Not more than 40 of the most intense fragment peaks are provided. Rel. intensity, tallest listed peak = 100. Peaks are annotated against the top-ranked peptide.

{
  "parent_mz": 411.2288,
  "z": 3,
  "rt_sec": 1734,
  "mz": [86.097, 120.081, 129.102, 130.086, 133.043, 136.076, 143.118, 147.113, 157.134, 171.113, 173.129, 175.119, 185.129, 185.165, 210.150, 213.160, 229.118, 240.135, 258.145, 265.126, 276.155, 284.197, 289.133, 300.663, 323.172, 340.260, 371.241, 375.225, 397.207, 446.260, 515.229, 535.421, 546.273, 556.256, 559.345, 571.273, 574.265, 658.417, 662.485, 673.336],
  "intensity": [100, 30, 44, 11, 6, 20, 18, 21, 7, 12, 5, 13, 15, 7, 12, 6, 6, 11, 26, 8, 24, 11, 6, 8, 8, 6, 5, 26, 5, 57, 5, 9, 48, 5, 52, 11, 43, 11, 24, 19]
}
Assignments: 147.113 y1; 276.155 y2; 375.225 y3; 446.260 y4; 559.345 y5; 658.417 y6; 289.133 b2; 574.265 b5; 673.336 b6; 129.102 y1-H2O; 130.086 y1-NH3; 258.145 y2-H2O; 556.256 b5-H2O; 133.043 a1; 546.273 a5; 143.118 GI-CO internal; 157.134 LA-CO internal; 171.113 GI internal; 185.129 LA internal; 185.165 IV-CO internal; 213.160 IV internal; 229.118 VE internal; 284.197 VLA internal; 86.097 imm. L/I
Peptide call: C[+57.0215]KDGIVLAVEK
Confidence: confident
Runners-up: none
Mods: carbamidomethylation on C1 | Formula: C53H94N14O17S | Precursor error: +0.3 ppm | Matched intensity: 76% | Bonds covered: 7 of 10 | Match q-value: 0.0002 | Protein match: Proteasome subunit alpha type (PRE10, A0A1D8PQW1)

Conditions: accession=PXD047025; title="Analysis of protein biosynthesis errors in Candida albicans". The sample analysed here came from Candida albicans. Conditions of this sample: strain: T0; genotype: wild type; material: cells; medium: YPD; time: exponential phase (OD 1.0-1.5). Digestion of the proteins employed trypsin. Recorded on Q Exactive.